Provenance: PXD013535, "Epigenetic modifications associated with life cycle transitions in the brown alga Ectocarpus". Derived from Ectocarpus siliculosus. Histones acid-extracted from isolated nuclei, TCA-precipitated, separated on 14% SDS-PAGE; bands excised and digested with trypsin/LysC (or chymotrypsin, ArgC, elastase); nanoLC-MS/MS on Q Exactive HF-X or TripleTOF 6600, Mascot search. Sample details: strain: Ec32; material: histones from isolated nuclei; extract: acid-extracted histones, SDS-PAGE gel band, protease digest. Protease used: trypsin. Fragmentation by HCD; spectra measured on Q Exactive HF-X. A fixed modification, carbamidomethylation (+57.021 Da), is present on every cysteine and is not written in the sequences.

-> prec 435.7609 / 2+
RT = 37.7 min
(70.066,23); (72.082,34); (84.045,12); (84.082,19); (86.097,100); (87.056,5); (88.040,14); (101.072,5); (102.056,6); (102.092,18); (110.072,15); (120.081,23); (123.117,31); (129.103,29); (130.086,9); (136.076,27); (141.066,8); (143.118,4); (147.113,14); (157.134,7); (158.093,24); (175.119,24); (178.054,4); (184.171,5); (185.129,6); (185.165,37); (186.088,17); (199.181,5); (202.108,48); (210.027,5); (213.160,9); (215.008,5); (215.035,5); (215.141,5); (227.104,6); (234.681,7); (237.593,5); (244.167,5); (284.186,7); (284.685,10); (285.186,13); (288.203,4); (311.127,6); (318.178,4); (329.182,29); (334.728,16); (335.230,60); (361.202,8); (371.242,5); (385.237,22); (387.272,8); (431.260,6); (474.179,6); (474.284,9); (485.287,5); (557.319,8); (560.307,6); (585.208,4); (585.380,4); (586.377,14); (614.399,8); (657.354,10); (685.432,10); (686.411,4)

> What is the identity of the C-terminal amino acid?
It is arginine (R).

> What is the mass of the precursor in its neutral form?
869.507 Da, calculated as (m/z − 1.00728) × 2.

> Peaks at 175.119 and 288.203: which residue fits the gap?
The distance between the peaks is 113.084, which fits the residue mass of leucine or isoleucine (L/I), 113.084.

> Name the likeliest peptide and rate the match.
NAANIVLR
Match probability: 85%

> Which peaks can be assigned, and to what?
- 175.12: y1
- 288.20: y2
- 387.27: y3
- 614.40: y5
- 685.43: y6
- 186.09: b2
- 87.06: a1
- 158.09: a2
- 72.08: V immonium
- 86.10: L/I immonium

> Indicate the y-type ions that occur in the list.
y1, y2, y3, y5 and y6.

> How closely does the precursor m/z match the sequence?
Referenced to the computed m/z of 435.7614, the error is -1.2 ppm.

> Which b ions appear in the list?
b2.

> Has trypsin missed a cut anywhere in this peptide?
None.